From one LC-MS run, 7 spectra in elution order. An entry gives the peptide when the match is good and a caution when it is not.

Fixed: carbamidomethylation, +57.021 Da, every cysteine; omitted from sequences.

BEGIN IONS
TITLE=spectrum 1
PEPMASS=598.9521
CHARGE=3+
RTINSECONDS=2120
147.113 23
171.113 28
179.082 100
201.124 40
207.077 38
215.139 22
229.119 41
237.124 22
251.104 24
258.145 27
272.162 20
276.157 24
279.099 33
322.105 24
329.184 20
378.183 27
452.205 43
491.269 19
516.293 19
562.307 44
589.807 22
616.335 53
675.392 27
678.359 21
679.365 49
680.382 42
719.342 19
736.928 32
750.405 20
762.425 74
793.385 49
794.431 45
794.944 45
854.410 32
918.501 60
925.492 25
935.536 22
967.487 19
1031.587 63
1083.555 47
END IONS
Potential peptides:
  GLDHLHDDVDELNFR | very likely
Modifications: none
Identified fragments: y5 = 678.359, y6 = 793.385, b2 = 171.113, b8²⁺ = 452.205, a3 = 258.145

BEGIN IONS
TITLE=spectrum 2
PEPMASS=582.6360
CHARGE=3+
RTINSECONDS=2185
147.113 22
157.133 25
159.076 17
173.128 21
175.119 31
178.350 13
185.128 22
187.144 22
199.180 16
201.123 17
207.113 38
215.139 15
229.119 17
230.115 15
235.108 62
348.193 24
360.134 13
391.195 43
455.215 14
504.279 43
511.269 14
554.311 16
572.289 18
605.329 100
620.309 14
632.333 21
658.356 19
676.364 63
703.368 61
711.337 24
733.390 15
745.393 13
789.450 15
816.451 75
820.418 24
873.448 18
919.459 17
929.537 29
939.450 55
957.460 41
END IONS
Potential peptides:
  ESGTKPEIDLATITDR | very likely
Modifications: none
Identified fragments: y1 = 175.119, y3 = 391.195, y4 = 504.279, y5 = 605.329, y6 = 676.364, y7 = 789.450, b9 = 957.460, y6-H2O = 658.356, b7-H2O = 711.337, b9-H2O = 939.450, precursor²⁺ = 873.448, internal-PEID = 455.215

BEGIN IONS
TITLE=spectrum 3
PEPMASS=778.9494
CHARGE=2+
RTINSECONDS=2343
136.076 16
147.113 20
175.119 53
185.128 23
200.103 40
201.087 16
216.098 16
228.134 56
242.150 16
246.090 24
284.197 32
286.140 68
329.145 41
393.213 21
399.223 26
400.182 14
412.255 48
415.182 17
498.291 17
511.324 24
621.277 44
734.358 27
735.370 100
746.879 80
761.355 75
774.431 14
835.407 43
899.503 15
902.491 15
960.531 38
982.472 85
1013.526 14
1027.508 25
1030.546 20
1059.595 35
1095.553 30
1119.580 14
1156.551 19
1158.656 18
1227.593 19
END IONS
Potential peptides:
  GDILVVGVTEKDLAK | very likely
Modifications: none
Identified fragments: y1 = 147.113, y9 = 960.531, y10 = 1059.595, y11 = 1158.656, b3 = 286.140, b4 = 399.223, b5 = 498.291
Probably co-isolated: MNSQIFTLGCTQR (2+, m/z 778.37): y1 = 175.119, b2 = 246.090, y5 = 621.277, y6 = 734.358, y7 = 835.407, y8 = 982.472, y9 = 1095.553

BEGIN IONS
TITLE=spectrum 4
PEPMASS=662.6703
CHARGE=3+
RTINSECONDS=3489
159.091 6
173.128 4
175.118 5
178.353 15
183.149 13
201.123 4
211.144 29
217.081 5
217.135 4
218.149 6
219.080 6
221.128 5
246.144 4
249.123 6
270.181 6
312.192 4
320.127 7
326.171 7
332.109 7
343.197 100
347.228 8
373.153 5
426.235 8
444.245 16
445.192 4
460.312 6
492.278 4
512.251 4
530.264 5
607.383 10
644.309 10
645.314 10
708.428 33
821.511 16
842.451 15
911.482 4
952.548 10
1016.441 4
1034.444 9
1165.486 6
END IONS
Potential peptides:
  EKVNDMTSEMITFLSIK | very likely
Modifications: none
Identified fragments: y3 = 347.228, y4 = 460.312, y5 = 607.383, y6 = 708.428, y7 = 821.511, y8 = 952.548, b9 = 1034.444, b10 = 1165.486, b9-H2O = 1016.441, internal-MTS = 320.127

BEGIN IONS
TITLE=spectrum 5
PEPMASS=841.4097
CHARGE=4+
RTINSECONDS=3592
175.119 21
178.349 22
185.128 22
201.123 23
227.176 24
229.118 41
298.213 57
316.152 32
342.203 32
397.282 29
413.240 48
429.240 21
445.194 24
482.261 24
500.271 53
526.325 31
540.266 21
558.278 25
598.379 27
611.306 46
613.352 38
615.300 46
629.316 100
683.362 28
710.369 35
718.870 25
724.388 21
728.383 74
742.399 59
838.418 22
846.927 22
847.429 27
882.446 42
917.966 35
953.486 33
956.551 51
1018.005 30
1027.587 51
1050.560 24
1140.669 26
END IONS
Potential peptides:
  GFGFVTMSSVSEVEAAAQQFNGYELDGRPLR | very likely
Modifications: none
Identified fragments: y1 = 175.119, y5 = 598.379, y12²⁺ = 718.870, y14²⁺ = 846.927, y15²⁺ = 882.446, y16²⁺ = 917.966, y17²⁺ = 953.486, y18²⁺ = 1018.005, y14-NH3²⁺ = 838.418, y14²⁺ iso1 = 847.429

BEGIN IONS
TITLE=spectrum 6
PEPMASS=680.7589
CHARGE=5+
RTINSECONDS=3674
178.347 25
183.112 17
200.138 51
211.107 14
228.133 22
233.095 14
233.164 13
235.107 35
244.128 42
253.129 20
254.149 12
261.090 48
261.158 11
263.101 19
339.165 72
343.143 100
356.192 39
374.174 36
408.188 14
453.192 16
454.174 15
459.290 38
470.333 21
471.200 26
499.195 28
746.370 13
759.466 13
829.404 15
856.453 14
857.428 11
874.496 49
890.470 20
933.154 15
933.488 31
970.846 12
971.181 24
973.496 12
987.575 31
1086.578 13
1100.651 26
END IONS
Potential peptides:
  NLDFLEMWRPFLQPYHLIIVQDGDPSKK | very likely
Modifications: none; Taxon: Arabidopsis thaliana
Identified fragments: y4 = 459.290, y7 = 746.370, y9 = 973.496, y10 = 1086.578, y23³⁺ = 933.154, y24³⁺ = 970.846, b2 = 228.133, b2-NH3 = 211.107, a2 = 200.138, y23³⁺ iso1 = 933.488, y24³⁺ iso1 = 971.181

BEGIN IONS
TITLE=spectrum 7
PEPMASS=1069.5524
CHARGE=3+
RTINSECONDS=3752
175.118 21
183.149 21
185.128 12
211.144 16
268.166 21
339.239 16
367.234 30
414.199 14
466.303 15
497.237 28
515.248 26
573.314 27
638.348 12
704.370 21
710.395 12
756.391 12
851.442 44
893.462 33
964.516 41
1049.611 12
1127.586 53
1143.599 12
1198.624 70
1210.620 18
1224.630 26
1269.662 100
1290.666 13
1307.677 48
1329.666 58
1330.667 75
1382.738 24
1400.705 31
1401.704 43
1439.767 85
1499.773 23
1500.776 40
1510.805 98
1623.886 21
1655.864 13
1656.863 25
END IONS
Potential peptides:
  VMQTWLPASTALLEMMIFHLPSPHTAQR | toss-up
Identified fragments: y1 = 175.118, y8 = 893.462, y10 = 1143.599, y11 = 1290.666, y22²⁺ = 1224.630

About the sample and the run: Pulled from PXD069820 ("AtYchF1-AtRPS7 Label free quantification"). Organism: Arabidopsis thaliana. Label-free proteomics of Arabidopsis seedlings overexpressing AtYchF1 or AtRPS7 in their respective knockdown mutant backgrounds. Lines expressing interaction-deficient mutant forms are included to assess the functional significance of the YchF1–RPS7 interaction, with Columbia wild type as a control. Sample details: material: whole seedlings; time: 11 days old. Proteolytic enzyme: trypsin. Measured on Orbitrap Fusion Lumos (HCD).